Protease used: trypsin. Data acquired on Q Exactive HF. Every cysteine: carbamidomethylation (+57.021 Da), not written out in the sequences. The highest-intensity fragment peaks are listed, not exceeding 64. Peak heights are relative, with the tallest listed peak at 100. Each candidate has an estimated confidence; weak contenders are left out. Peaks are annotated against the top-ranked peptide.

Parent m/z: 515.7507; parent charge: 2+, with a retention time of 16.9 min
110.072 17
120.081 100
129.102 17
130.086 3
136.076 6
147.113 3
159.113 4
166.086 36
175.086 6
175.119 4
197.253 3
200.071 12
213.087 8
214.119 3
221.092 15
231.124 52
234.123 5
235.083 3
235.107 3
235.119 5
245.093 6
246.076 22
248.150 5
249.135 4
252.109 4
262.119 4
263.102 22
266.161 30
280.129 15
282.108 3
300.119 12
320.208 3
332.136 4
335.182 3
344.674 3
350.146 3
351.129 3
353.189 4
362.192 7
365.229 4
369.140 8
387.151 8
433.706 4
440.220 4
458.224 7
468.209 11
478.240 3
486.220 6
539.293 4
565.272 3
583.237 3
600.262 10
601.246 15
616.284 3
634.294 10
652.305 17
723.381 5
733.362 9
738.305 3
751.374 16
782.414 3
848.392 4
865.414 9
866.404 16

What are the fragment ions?
m/z 120.08: immonium F
m/z 166.09: y1
m/z 266.16: b2
m/z 263.10: y2-NH3
m/z 652.31: b6
m/z 110.07: immonium H
m/z 751.37: b7
m/z 280.13: y2
m/z 300.12: PDS internal
m/z 634.29: b6-H2O
m/z 600.26: PDSSVN internal
m/z 733.36: b7-H2O
m/z 865.41: b8
m/z 387.15: PDSS internal
m/z 213.09: PD internal
m/z 486.22: PDSSV internal
m/z 723.38: a7
m/z 248.15: b2-H2O
m/z 235.12: HP internal
m/z 249.14: b2-NH3
m/z 262.12: y2-H2O
m/z 848.39: b8-NH3
m/z 214.12: VN internal
m/z 478.24: b4
m/z 565.27: b5
m/z 282.11: PDS-H2O internal
m/z 350.15: HPD internal

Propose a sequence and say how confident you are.
1. KHPDSSVNF | 99%

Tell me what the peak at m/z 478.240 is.
At m/z 478.240 the ion is b4, which denotes the first 4 residues (KHPD), charge 1+.

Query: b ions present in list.
b2, b4, b5, b6, b7 and b8.